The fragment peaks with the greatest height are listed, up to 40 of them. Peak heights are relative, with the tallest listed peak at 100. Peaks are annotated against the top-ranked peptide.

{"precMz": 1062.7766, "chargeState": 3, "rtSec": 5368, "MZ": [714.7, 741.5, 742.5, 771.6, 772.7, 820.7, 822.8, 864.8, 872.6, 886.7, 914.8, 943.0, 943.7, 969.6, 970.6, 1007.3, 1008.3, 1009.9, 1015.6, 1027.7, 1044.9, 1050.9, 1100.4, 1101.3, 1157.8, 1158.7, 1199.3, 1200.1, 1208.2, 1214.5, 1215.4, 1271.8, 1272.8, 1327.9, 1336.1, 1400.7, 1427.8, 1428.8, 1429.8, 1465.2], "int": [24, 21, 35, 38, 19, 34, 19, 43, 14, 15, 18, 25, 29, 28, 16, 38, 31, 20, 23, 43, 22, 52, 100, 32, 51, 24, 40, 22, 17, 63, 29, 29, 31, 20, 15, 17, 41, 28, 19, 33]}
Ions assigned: none made
Best hit: unassigned
Observed mass: 3185.308 Da

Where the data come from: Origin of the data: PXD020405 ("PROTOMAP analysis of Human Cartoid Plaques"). This sample is of Homo sapiens origin. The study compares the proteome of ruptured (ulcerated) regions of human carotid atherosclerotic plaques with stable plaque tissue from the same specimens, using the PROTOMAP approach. Recorded for this sample: material: carotid atherosclerotic plaque tissue; clinical group: carotid atherosclerosis; method: SDS-PAGE in-gel tryptic digest, label-free LC-MS/MS; fraction: gel band 14. For digestion, trypsin was used. Fragmentation | CID. Fragment tolerance: 0.5 m/z.